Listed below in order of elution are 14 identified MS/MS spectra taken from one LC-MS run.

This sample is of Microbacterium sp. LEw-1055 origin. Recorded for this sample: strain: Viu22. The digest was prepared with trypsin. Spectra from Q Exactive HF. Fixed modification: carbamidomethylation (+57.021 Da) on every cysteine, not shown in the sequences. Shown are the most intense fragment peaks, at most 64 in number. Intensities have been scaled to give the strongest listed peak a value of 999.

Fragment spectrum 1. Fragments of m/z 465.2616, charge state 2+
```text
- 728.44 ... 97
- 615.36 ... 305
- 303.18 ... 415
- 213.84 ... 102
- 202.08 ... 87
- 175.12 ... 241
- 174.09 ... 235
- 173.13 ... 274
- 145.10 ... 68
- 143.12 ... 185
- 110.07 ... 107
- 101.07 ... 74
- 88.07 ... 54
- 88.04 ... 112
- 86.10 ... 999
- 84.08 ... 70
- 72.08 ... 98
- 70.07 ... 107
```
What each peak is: 175.12 y1+; 615.36 y6+; 728.44 y7+; 202.08 b2+; 174.09 a2+; 86.10 L/I immonium; 101.07 Q immonium
Peptide: NSLGAAQLR 0.90

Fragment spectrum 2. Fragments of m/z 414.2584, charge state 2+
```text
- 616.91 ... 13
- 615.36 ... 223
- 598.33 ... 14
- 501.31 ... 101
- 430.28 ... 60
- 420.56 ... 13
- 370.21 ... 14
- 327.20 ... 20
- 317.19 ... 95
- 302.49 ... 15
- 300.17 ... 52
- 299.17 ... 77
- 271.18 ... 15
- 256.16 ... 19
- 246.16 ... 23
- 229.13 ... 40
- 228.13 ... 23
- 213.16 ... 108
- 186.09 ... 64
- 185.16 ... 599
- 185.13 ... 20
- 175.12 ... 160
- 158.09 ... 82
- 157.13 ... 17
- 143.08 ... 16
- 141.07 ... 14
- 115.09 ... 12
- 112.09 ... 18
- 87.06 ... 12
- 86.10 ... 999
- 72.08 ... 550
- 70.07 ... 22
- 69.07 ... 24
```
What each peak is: 175.12 y1+; 246.16 y2+; 317.19 y3+; 430.28 y4+; 501.31 y5+; 615.36 y6+; 213.16 b2+; 327.20 b3+; 158.09 y1-NH3+; 229.13 y2-NH3+; 300.17 y3-NH3+; 598.33 y6-NH3+; 185.16 a2+; 115.09 int. AA-CO; 143.08 int. AA; 157.13 int. AL-CO; 185.13 int. AL; 186.09 int. NA; 228.13 int. IN; 256.16 int. ALA; 299.17 int. INA; 72.08 V immonium; 86.10 L/I immonium; 87.06 N immonium; 112.09 R-NH3 immonium
Peptide: VINALAAR 0.99

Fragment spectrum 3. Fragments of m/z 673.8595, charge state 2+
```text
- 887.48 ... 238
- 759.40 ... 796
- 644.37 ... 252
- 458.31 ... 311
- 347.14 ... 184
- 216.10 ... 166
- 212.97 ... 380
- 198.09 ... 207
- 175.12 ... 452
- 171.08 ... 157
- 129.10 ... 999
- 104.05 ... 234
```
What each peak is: 175.12 y1+; 458.31 y4+; 644.37 y6+; 759.40 y7+; 887.48 y8+; 216.10 b2+; 347.14 b3+; 198.09 b2-H2O+; 104.05 M immonium
Peptide: QSMLKDADVLAR 0.99

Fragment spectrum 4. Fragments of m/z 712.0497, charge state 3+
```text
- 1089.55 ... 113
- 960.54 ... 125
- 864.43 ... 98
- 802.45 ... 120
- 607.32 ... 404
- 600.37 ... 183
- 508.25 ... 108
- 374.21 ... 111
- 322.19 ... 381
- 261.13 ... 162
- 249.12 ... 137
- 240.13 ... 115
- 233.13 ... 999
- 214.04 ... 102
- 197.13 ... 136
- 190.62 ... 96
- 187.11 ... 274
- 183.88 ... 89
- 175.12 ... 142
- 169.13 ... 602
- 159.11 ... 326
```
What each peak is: 175.12 y1+; 322.19 y2+; 508.25 y4+; 607.32 y5+; 261.13 b2+; 374.21 b3+; 197.13 b2-CH4SO+; 233.13 a2+
Peptide: M[Oxidation]LIAQRPTLTEEKVGEFR 0.90

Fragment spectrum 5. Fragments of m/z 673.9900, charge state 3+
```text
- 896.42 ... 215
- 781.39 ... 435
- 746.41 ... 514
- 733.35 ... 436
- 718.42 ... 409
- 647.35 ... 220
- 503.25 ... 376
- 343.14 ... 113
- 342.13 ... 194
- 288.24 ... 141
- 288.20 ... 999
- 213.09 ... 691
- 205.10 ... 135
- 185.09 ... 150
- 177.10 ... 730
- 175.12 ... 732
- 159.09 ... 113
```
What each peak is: 175.12 y1+; 503.25 y5+; 733.35 y7+; 647.35 b5+; 746.41 b6+; 177.10 b3-H2O++; 718.42 a6+; 185.09 int. PD-CO; 213.09 int. PD; 342.13 int. PDE
Peptide: VRDLYVPDEAETEAAADR 0.90

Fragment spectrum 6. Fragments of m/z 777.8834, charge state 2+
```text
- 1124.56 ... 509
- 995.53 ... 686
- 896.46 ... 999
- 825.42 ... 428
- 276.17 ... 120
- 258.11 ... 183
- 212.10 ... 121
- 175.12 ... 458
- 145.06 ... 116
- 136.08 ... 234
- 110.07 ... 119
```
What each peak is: 175.12 y1+; 825.42 y7+; 896.46 y8+; 995.53 y9+; 1124.56 y10+; 145.06 b2+; 258.11 int. QE
Peptide: GSGTQEVATTMAFVR 0.90

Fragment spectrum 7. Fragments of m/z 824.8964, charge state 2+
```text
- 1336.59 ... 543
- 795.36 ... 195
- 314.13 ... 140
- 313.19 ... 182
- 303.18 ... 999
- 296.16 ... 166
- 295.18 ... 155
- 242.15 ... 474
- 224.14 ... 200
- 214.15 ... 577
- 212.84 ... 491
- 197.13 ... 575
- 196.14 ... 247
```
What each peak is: 303.18 y2+; 795.36 y6+; 1336.59 y11+; 242.15 b2+; 313.19 b3+; 224.14 b2-H2O+; 295.18 b3-H2O+; 296.16 b3-NH3+; 214.15 a2+; 314.13 int. PSE
Peptide: QLAPSELDTFEDQR 0.90

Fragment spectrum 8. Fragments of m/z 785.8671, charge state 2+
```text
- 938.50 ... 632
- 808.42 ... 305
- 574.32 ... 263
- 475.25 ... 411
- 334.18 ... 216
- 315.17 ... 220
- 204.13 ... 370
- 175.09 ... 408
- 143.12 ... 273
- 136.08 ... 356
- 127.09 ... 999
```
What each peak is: 204.13 y2+; 475.25 y5+; 574.32 y6+; 808.42 y8+; 315.17 y3-H2O+; 175.09 a2+; 334.18 int. YAV; 136.08 Y immonium
Peptide: AMTCDALYAVAAEGK 0.90

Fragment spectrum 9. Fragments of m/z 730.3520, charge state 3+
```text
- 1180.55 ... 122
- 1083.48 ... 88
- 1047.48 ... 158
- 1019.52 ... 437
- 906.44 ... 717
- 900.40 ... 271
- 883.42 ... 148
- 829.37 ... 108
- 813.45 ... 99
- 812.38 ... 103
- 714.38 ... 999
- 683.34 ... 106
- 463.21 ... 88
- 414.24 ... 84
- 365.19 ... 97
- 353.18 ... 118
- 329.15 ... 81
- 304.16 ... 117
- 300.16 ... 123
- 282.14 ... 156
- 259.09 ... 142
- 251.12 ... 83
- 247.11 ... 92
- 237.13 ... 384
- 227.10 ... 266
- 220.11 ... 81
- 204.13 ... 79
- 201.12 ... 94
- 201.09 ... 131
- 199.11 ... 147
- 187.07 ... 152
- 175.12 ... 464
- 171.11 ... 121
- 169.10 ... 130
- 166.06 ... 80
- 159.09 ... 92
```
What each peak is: 175.12 y1+; 304.16 y2+; 714.38 y6+; 813.45 y7+; 829.37 b7+; 900.40 b8+; 1047.48 b9+
Peptide: ELAREDDAFAEEVPALEER 0.90

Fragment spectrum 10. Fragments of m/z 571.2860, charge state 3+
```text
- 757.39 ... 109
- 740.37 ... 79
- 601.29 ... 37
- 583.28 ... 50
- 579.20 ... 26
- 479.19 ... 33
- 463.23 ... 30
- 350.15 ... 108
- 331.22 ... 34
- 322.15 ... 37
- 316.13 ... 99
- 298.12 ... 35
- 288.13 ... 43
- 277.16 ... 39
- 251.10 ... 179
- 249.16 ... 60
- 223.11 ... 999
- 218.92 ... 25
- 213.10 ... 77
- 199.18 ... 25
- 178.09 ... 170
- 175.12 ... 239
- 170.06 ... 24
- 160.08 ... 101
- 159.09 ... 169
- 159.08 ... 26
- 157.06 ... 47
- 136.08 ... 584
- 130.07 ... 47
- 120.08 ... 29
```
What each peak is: 175.12 y1+; 331.22 y2+; 757.39 y6+; 251.10 b2+; 740.37 y6-NH3+; 223.11 a2+; 277.16 int. YL; 288.13 int. EW-CO; 298.12 int. EW-H2O; 316.13 int. EW; 322.15 int. WY-CO; 350.15 int. WY; 463.23 int. WYL; 479.19 int. YEW; 583.28 int. PEAER; 136.08 Y immonium; 159.09 W immonium
Peptide: SYEWYLLPEAERR 0.90

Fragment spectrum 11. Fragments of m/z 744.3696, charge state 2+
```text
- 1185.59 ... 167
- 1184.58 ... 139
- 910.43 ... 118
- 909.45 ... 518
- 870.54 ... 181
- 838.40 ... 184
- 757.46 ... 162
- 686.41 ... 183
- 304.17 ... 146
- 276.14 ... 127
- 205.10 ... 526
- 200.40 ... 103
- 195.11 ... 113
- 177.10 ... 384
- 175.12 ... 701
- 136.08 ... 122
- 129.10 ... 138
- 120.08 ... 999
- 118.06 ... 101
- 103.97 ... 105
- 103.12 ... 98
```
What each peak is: 175.12 y1+; 838.40 y8+; 909.45 y9+; 1184.58 y11+; 205.10 b2+; 304.17 b3+; 177.10 a2+; 276.14 int. FQ; 120.08 F immonium; 136.08 Y immonium; 1185.59 y11+ iso1
Peptide: GFVFQAGEIYGGSR 0.90

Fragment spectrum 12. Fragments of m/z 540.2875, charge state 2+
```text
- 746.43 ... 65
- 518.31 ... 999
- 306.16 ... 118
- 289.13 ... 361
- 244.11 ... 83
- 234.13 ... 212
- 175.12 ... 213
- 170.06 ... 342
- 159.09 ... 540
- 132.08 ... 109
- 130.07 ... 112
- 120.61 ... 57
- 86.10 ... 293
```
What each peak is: 175.12 y1+; 518.31 y4+; 746.43 y6+; 306.16 a2+; 86.10 L/I immonium; 159.09 W immonium
Peptide: WFLDPVFR 0.90

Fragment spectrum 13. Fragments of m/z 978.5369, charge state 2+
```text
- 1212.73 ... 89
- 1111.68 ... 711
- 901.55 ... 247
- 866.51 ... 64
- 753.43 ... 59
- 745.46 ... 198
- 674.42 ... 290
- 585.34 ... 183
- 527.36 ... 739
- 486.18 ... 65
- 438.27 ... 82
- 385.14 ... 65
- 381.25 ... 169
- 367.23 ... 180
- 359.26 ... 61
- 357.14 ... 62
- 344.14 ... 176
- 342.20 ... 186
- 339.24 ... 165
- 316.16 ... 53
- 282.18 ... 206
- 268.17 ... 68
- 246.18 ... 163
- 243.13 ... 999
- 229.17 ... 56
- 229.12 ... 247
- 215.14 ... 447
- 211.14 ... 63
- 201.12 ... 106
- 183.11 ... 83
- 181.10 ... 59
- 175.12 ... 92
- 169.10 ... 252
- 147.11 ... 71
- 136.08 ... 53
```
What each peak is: 147.11 y1+; 246.18 y2+; 359.26 y3+; 527.36 y5+; 674.42 y6+; 745.46 y7+; 901.55 y9+; 1111.68 y11+; 1212.73 y12+; 243.13 b2+; 342.20 b3+; 215.14 a2+; 169.10 int. PA; 201.12 int. EV-CO; 211.14 int. PL; 229.12 int. EV; 268.17 int. PLG; 282.18 int. PAI; 316.16 int. AFP; 344.14 int. VED; 367.23 int. PLGV; 381.25 int. PAIV; 438.27 int. PLGVA; 585.34 int. PLGVAF
Peptide: LEVEDSATPLGVAFPAIVK 0.99

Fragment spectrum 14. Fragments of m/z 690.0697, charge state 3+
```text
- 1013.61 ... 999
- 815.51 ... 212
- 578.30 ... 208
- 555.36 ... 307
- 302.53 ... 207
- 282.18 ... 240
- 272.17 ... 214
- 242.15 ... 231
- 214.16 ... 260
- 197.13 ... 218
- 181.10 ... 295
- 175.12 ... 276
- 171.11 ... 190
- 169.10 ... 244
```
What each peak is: 175.12 y1+; 272.17 y2+; 555.36 y5+; 815.51 y7+; 1013.61 y9+; 242.15 b2+; 214.16 a2+; 169.10 int. PA; 171.11 int. LG; 197.13 int. VP; 282.18 int. LPA
Peptide: QLLPALGSFQPTFLLAVPR 0.90